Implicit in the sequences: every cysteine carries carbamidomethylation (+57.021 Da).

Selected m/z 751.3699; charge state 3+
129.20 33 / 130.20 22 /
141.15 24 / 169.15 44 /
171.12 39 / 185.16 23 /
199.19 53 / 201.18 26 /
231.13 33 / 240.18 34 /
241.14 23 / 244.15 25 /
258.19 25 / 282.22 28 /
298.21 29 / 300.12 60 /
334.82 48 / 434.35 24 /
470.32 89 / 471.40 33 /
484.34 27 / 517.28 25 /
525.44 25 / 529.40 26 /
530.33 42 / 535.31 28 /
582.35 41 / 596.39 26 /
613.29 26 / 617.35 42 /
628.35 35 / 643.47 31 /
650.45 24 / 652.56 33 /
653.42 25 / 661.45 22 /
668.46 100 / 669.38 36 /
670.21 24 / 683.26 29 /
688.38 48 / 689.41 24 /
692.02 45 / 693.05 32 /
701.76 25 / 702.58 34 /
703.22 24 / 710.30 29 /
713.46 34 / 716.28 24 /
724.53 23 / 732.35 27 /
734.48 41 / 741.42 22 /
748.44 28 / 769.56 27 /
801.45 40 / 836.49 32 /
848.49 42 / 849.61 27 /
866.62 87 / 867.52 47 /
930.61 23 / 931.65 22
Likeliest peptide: no reliable match

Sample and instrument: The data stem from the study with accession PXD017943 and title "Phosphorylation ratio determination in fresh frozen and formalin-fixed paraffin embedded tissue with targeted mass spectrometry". Sample organism: Homo sapiens. Recorded for this sample: material: fresh frozen brain tissue; clinical group: normal brain. The measurements were made on Orbitrap Fusion Lumos. Fragments were measured at unit resolution, so match them within 0.5 m/z.